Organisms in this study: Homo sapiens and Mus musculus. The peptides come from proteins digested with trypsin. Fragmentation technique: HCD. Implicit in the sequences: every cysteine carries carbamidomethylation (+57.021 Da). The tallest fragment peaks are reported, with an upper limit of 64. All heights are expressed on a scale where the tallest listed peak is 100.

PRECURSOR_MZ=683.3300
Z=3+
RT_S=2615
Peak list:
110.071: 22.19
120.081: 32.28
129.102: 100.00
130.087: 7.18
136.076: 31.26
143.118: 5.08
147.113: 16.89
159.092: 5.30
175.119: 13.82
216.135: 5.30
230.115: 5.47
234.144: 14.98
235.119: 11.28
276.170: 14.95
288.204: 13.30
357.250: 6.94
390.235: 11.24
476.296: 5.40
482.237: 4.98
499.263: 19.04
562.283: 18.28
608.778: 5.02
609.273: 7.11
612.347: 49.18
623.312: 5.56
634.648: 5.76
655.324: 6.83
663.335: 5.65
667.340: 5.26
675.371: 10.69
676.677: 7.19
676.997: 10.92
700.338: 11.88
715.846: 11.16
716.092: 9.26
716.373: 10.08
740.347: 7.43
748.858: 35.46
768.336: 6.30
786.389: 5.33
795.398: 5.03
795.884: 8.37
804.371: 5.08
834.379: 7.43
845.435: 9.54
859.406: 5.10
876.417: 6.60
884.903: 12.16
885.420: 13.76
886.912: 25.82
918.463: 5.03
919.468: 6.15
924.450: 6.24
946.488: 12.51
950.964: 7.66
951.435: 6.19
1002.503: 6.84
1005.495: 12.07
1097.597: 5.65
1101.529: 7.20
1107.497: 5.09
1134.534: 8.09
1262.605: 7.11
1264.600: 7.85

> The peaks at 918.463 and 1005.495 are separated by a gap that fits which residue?
The distance between the peaks is 87.032, which fits the residue mass of serine (S), 87.032.

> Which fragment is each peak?
mz,ion
147.113,y1
234.144,y2
390.235,y4
562.283,y6
675.371,y7
918.463,y9
1005.495,y10
1134.534,y11
1262.605,y12
700.338,y13 2+
748.858,y14 2+
886.912,y16 2+
950.964,y17 2+
276.170,b2
786.389,b6
951.435,b17 2+
129.102,y1-H2O
130.087,y1-NH3
216.135,y2-H2O
740.347,y14-NH3 2+
804.371,y15-H2O 2+
110.071,imm(H)
120.081,imm(F)
159.092,imm(W)

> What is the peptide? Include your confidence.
{"FKFEPHQESGWLGDGVSK": "99%"}

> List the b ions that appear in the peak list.
b2, b6 and b17.

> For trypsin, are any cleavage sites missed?
The enzyme failed to cut after K2, giving a count of 1.

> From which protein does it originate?
Microtubule cross-linking factor 1 (Mtcl1, Q3UHU5, Mus musculus), residues 661 to 678.

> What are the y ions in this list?
y1, y2, y4, y6, y7, y9, y10, y11, y12, y13, y14, y16 and y17.